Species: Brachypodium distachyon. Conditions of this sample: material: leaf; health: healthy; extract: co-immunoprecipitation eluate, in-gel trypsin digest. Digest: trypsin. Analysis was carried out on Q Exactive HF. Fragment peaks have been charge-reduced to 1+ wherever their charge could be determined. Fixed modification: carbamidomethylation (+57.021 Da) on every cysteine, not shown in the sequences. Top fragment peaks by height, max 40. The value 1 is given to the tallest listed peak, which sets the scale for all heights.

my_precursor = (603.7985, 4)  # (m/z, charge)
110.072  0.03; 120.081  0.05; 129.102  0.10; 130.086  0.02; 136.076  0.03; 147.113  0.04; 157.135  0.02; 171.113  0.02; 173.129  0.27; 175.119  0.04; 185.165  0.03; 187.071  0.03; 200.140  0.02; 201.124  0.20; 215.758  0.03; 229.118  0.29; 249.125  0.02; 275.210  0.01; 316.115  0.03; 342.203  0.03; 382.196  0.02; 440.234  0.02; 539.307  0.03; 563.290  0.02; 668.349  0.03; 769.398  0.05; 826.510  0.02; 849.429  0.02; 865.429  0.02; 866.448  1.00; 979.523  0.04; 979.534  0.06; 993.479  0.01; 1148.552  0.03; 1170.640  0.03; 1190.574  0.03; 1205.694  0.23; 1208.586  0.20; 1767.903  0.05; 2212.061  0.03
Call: SLADEEPEKFQSHFSEYIKK (confidence 60%)
Annotated peaks: 147.11 y1, 275.21 y2, 1767.90 y14, 2212.06 y18, 201.12 b2, 129.10 y1-H2O, 130.09 y1-NH3, 173.13 a2, 316.12 internal ADE, 110.07 imm(H), 120.08 imm(F), 136.08 imm(Y)